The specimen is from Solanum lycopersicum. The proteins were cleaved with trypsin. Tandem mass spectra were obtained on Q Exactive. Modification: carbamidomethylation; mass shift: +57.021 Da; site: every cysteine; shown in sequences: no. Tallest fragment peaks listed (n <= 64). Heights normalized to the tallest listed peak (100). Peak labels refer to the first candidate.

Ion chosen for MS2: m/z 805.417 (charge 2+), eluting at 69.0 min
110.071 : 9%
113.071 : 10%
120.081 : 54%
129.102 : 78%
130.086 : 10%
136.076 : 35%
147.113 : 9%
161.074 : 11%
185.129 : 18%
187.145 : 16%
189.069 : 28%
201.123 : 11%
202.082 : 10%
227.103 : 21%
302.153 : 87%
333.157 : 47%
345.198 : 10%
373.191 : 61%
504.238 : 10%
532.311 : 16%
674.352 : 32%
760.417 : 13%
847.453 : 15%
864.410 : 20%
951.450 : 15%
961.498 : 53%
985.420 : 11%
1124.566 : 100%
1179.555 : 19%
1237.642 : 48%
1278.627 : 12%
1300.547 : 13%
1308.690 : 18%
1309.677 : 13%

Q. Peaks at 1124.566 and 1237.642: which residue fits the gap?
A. Observed difference: 113.076. Matching residue: leucine or isoleucine (L/I). Residue mass: 113.084.

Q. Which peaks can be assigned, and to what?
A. 129.102 y1-H2O | 130.086 y1-NH3 | 136.076 immonium Y | 147.113 y1 | 161.074 a2 | 185.129 LA internal | 189.069 b2 | 201.123 SL internal | 202.082 NS internal | 302.153 b3 | 345.198 a4 | 373.191 b4 | 532.311 y5 | 760.417 y7 | 847.453 y8 | 961.498 y9 | 1124.566 y10 | 1237.642 y11 | 1308.690 y12

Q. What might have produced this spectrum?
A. {"GMLALYNSLDAEGKK": 0.99}